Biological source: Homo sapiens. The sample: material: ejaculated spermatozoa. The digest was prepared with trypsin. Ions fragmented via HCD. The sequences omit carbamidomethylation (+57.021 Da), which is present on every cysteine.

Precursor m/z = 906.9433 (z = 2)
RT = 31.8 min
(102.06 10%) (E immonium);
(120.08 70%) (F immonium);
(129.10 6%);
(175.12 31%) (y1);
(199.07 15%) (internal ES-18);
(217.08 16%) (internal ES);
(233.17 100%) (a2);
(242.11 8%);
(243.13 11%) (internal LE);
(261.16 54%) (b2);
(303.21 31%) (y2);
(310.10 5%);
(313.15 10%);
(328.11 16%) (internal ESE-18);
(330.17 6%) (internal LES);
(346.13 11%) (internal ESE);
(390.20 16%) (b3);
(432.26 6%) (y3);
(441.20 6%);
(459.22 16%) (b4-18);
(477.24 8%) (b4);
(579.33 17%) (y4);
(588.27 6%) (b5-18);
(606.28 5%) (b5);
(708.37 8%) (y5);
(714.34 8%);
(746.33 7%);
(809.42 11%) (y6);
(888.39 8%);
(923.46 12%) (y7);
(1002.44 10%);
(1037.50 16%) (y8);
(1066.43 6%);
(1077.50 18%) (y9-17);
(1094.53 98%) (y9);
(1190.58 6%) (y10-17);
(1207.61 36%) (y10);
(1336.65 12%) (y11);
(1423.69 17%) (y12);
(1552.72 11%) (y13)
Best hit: FLESEIGNNTEFEKR - confident, 99%
Calculated mass: 1811.8690 Da
Precursor mass error: +1.7 ppm
Explained intensity: 90%
Bonds covered: 13 of 14
Precursor neutral mass: 1811.872 Da